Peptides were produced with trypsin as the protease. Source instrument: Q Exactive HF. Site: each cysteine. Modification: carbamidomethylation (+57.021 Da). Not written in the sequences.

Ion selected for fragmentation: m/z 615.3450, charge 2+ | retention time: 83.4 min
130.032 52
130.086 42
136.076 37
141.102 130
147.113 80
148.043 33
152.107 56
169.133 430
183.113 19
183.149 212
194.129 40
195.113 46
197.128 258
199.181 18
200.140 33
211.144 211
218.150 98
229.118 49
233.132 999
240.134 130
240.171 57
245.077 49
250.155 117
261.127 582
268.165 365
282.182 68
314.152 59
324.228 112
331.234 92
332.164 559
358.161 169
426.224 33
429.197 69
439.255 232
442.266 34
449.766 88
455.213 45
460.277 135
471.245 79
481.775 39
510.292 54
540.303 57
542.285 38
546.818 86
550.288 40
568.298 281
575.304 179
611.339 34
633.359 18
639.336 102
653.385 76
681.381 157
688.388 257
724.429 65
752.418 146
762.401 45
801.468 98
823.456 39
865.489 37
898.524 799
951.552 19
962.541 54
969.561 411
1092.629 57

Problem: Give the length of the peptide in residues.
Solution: It contains 11 residues.

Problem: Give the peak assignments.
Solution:
147.11	y_1 +K
218.15	y_2 +A
331.23	y_3 +L
460.28	y_4 +E
575.30	y_5 +D
688.39	y_6 +I
801.47	y_7 +I
898.52	y_8 +P
449.77	y_8++
969.56	y_9 +A
261.13	b_2 +M[+15.9949]I
332.16	b_3 +A
130.09	y_1-NH3
200.14	y_2-H2O
442.27	y_4-H2O
951.55	y_9-H2O
197.13	b_2-CH4SO
268.17	b_3-CH4SO
314.15	b_3-H2O
233.13	a_2
183.15	int(PI-CO)
211.14	int(PI)
229.12	int(ID)
245.08	int(DE)
282.18	int(IAP)
324.23	int(PII)
358.16	int(IDE)
429.20	int(DELA)
439.26	int(PIID)
471.25	int(IIDE)
568.30	int(PIIDE)
681.38	int(PIIDEL)

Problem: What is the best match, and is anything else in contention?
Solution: M[+15.9949]IAPIIDELAK [99%]

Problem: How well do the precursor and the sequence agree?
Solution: A theoretical m/z of 615.3441 puts the error at +1.4 ppm.

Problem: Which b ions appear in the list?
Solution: b2 and b3.